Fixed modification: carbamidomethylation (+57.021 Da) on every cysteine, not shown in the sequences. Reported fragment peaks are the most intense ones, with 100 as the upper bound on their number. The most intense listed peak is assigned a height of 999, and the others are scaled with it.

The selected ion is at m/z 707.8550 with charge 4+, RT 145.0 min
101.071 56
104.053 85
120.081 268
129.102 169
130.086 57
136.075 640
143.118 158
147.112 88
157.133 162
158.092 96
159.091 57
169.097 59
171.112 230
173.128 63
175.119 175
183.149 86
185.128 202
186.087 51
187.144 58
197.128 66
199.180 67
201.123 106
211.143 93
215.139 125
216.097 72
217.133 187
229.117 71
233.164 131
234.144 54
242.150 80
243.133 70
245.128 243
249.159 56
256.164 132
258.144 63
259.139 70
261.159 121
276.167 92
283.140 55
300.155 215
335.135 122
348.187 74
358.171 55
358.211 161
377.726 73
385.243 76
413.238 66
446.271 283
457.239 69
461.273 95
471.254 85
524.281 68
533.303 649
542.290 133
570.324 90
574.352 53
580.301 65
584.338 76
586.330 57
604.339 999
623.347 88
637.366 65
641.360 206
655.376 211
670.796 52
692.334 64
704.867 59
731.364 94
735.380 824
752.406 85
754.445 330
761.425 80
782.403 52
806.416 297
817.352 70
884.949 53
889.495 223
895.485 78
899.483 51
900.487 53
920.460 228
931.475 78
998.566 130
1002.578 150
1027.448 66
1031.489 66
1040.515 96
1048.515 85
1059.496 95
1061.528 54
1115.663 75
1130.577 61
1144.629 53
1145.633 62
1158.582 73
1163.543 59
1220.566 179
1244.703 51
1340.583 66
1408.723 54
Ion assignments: y1 +R (175.119) | y2 +T (276.167) | y4 +GI (446.271) | y5 +S (533.303) | y6 +A (604.339) | y7 +M (735.380) | y8 +A (806.416) | y9 +N (920.460) | y10 +Q (1048.515) | y11 +D (1163.543) | y12 +G (1220.566) | b2 +LA (185.128) | b4 +IS (385.243) | b6 +QA (584.338) | b7 +A (655.376) | b8 +V (754.445) | b10 +PF (998.566) | y1-NH3 (158.092) | y2-NH3 (259.139) | y6-H2O (586.330) | y10-NH3 (1031.489) | b7-H2O (637.366) | a2 (157.133) | internal AV-CO (143.118) | internal AV (171.112) | internal IS-CO (173.128) | internal NA (186.087) | internal IT-CO (187.144) | internal VP (197.128) | internal IS (201.123) | internal IT (215.139) | internal SQ (216.097) | internal PF-CO (217.133) | internal FI-CO (233.164) | internal AAV (242.150) | internal PF (245.128) | internal SGI (258.144) | internal FI (261.159) | internal YGN (335.135) | internal SQAA (358.171) | internal PFI (358.211) | internal PFIYGN (692.334) | imm Q (101.071) | imm M (104.053) | imm F (120.081) | imm Y (136.075)
Rank 1: LAISQAAVPFIYGNYGDQNAMASGITR
Reliability: confident, 99%
Competing matches: none found
PTMs: none; Elemental formula: C125H194N34O39S; Error: -1.9 ppm; Precursor neutral mass: 2827.391 Da; Residues the ladder does not order: L1-A2, I3-S4, Q5-A6, P9-F10, I11-Y15, G24-I25

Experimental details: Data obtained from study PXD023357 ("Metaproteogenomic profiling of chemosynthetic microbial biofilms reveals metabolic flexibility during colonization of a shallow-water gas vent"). Recorded for this sample: organism: microbial mat metagenome (Epsilon- and Gammaproteobacteria); material: filamentous microbial biofilm; setting: shallow-water marine gas vent, about 3 m depth; extract: total protein, Laemmli buffer and urea, in-gel trypsin digest; method: label-free nanoLC-MS/MS, C18, Q Exactive HF, data-dependent acquisition. Digest: trypsin.